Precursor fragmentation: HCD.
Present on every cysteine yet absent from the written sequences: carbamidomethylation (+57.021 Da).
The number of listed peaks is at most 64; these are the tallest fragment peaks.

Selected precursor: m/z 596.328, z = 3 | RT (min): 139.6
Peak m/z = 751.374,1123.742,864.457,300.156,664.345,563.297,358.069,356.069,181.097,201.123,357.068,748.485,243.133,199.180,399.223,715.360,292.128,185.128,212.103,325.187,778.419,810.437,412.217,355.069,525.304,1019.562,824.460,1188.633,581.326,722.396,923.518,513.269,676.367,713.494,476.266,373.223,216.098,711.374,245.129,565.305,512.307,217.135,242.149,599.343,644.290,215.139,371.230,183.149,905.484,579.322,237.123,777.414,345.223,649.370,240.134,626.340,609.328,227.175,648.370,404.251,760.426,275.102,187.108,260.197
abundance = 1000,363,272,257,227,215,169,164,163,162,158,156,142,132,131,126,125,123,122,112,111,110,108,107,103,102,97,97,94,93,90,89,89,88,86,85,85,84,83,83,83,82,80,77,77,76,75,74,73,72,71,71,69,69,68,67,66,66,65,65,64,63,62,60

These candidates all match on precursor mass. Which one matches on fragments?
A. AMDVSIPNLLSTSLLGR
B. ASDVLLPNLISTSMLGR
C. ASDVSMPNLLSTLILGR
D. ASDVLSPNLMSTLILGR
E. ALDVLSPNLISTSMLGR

Answer: E
b and y ion matches: 1 for A, 10 for B, 1 for C, 1 for D and 14 for E.

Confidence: almost certain, 99%
Fragment assignments:
185.128  b(2)
300.156  b(3)
325.187  internal PNL
345.223  y(3)
371.230  a(4)
399.223  b(4)
412.217  internal LSPN
476.266  y(4)
512.307  b(5)
525.304  internal PNLIS
563.297  y(5)
581.326  b(6)-H2O
599.343  b(6)
664.345  y(6)
751.374  y(7)
810.437  b(8)
864.457  y(8)
923.518  b(9)
1019.562  b(10)-NH3
1188.633  y(11)